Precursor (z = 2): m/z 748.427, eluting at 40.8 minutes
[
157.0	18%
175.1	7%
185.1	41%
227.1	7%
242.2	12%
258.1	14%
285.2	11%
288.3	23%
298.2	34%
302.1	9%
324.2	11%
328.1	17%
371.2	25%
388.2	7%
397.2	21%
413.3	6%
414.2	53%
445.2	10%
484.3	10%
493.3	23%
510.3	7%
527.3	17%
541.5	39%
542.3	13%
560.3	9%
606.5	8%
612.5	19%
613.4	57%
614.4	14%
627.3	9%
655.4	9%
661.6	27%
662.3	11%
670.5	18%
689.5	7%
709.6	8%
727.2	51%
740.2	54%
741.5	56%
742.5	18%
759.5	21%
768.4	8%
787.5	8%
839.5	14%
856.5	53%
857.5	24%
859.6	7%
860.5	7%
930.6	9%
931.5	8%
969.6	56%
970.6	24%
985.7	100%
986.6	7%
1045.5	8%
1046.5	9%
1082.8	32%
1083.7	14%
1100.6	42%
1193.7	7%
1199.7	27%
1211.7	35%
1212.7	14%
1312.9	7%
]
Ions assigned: y1 (175.1), y2 (288.3), y5 (613.4), y6 (741.5), y6^2 (371.2), y7 (856.5), y8 (969.6), y9 (1082.8), y10 (1211.7), y10^2 (606.5), y11^2 (670.5), b1 (157.0), b2 (285.2), b3 (414.2), b4 (527.3), y7-NH3 (839.5), y10-H2O (1193.7), b3-NH3 (397.2), b4-NH3 (510.3), b11^2 or y11-H2O^2 (661.6), y5+i (614.4), y6+i (742.5), y7+i (857.5), y8+i (970.6), y9+i (1083.7), y10+i (1212.7)
Call: (carb)-LQELLDKPVELR 90%
Modifications: carbamylation on the N-terminus | Intensity explained: 48% | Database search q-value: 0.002 | Observed mass: 1494.839 Da

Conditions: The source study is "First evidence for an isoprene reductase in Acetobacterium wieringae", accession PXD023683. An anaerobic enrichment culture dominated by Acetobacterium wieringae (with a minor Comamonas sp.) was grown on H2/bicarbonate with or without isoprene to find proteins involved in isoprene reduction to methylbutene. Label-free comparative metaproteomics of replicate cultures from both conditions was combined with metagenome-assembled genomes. Recorded for this sample: organism: enrichment culture (Acetobacterium wieringae and Comamonas sp.); material: cells; medium: H2/bicarbonate minimal medium; treatment: no isoprene; time: 10 days. Cleavage enzyme: trypsin. Precursors were fragmented using HCD; instrument: Orbitrap Fusion Lumos. Fragment m/z values are accurate only to about 0.5.